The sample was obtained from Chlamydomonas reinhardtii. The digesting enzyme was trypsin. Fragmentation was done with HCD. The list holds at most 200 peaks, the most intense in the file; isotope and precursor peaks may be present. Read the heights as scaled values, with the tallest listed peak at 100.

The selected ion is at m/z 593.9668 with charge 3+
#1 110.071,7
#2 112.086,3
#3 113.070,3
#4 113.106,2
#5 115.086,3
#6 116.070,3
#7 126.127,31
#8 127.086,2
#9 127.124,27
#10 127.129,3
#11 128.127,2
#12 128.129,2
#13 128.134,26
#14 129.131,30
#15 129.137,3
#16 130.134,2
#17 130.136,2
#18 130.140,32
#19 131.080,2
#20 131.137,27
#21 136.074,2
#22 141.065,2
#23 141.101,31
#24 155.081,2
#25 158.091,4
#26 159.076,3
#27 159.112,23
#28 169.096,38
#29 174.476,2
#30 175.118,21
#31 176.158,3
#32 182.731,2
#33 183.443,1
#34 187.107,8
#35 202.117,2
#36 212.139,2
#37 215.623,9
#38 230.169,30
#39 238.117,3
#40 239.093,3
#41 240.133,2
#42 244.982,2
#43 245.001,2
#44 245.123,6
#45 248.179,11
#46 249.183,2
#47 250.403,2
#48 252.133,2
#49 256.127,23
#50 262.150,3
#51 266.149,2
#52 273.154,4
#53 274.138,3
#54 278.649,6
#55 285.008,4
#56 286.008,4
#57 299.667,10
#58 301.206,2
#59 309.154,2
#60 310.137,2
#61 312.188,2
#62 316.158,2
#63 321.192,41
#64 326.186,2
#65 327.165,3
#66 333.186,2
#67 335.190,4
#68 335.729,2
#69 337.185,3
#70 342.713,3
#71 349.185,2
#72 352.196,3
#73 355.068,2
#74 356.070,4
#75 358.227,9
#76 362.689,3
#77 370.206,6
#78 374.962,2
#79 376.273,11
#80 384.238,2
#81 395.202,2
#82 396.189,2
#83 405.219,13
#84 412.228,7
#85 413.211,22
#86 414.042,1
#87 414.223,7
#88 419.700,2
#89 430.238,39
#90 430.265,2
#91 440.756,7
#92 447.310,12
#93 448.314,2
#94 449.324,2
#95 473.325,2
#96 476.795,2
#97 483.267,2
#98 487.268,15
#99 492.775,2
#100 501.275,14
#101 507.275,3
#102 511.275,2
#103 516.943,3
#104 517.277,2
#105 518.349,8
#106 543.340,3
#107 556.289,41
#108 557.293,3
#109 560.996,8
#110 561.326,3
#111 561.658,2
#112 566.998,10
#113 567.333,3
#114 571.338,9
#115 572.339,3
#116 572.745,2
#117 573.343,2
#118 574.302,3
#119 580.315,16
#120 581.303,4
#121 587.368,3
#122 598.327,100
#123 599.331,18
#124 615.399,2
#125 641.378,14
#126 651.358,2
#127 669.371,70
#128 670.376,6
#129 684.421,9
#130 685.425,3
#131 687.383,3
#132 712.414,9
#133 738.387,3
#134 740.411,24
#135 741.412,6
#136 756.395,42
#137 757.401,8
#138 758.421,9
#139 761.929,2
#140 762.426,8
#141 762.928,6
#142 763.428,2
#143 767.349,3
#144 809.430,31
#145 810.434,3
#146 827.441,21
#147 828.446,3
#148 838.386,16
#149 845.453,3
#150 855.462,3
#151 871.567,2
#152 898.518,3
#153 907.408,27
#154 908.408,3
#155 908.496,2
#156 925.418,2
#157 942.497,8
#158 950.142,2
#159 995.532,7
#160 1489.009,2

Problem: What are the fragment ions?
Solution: y1 +R 175.118, y2 +S 262.150, y3 +A 333.186, y4 +P 430.238, y4++ 215.623, y5 +A 501.275, y6 +P 598.327, y6++ 299.667, y8 +SA 756.395, y9 +V 855.462, y10 +S 942.497, y11++ +A 507.275, b1 +[TMT6plex]-Q 358.227, b2 +E 487.268, b4 +S[Phospho]L 767.349, b5 +A 838.386, b6 +S 925.418, y1-NH3 158.091, y2-NH3 245.123, y3-NH3 316.158, y4-H2O 412.228, y4-NH3 413.211, y5-H2O 483.267, y6-H2O 580.315, y6-NH3 581.303, y7-H2O 651.358, y8-H2O 738.387, b3-H3PO4 556.289, b5-H3PO4 740.411, b6-H3PO4 827.441, b6-H2O 907.408, AS-CO internal 131.080, AS-H2O internal 141.065, AP-CO internal 141.101, AS internal 159.076, SV-CO internal 159.112, AP internal 169.096, SV internal 187.107, SAP-H2O internal 238.117, APA internal 240.133, SAP internal 256.127, PAP internal 266.149, SVS internal 274.138, SAPA internal 327.165, APAP internal 337.185, immonium R-NH3 112.086, cleaved tag 230.169, reporter ion 126.127, reporter ion 127.124, reporter ion 127.129, reporter ion 128.127, reporter ion 128.129, reporter ion 128.134, reporter ion 129.131, reporter ion 129.137, reporter ion 130.134, reporter ion 130.136, reporter ion 130.140, reporter ion 131.137, b3-H3PO4 isotope 557.293, y6 isotope 599.331, b5-H3PO4 isotope 741.412, y8 isotope 757.401, b6-H3PO4 isotope 828.446, b6-H2O isotope 908.408

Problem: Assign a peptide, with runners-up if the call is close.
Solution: [TMT6plex]-QES[Phospho]LASVSAPAPASR
Probability: 99%